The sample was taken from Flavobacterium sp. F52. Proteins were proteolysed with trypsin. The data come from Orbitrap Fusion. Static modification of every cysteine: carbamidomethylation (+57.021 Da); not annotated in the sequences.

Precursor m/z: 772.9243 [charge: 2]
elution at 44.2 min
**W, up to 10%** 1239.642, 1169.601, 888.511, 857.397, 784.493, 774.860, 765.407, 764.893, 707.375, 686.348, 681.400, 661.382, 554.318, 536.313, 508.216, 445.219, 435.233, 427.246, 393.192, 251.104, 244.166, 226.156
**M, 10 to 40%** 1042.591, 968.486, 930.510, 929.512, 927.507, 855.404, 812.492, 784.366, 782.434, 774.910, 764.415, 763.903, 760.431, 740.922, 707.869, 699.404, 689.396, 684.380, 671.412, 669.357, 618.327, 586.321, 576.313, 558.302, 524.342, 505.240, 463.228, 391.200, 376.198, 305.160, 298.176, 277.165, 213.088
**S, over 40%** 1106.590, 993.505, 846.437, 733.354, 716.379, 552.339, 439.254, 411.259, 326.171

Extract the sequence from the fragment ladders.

With m/z 772.9243 and charge 2+, the precursor has a neutral mass of 1543.834 Da.

Reading the y ions from the C-terminus, with water plus a proton (19.018) as the start:
y2 244.166: +225.148 = possibly K + P
y3 391.200: +147.034 = M(+15.99)
y4 505.240: +114.040 = N
y5 618.327: +113.087 = L/I
y6 733.354: +115.027 = D
y7 846.437: +113.083 = L/I
y8 993.505: +147.068 = F
y9 1106.590: +113.085 = L/I
Taking the last y ion from MH+ leaves 438.25 = unidentified residues

b series read N-terminus first; origin at a proton (1.007):
b ion 326.171: +325.164 = unidentified residues
b ion 439.254: +113.083 = L/I
b ion 552.339: +113.085 = L/I
b ion 699.404: +147.065 = F
b ion 812.492: +113.088 = L/I

Reading, N- to C-terminus: [325.164]LLFLDLNM(ox)[225.148] (unresolved stretches are given as masses). Mass does not tell L from I, so L stands for either.

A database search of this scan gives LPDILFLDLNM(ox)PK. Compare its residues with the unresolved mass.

- LPD: calculated 325.164, observed 325.164
- PK: calculated 225.148, observed 225.148
Total: 1543.832 Da calculated, 1543.834 Da from the precursor.

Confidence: confident, 99%
Annotation:
m/z 213.088: PD internal
m/z 226.156: y2-H2O
m/z 244.166: y2
m/z 298.176: a3
m/z 326.171: b3
m/z 391.200: y3
m/z 411.259: a4
m/z 439.254: b4
m/z 505.240: y4
m/z 524.342: a5
m/z 552.339: b5
m/z 586.321: PDILF internal
m/z 618.327: y5
m/z 669.357: y6-CH4SO
m/z 671.412: a6
m/z 681.400: b6-H2O
m/z 684.380: y12-CH4SO++
m/z 699.404: b6
m/z 707.375: y12-H2O++
m/z 707.869: y12-NH3++
m/z 716.379: y12++
m/z 733.354: y6
m/z 740.922: parent-CH4SO++
m/z 764.415: parent-NH3++
m/z 782.434: y7-CH4SO
m/z 784.493: a7
m/z 812.492: b7
m/z 846.437: y7
m/z 929.512: y8-CH4SO
m/z 930.510: y8-CH4SO isotope
m/z 993.505: y8
m/z 1042.591: y9-CH4SO
m/z 1106.590: y9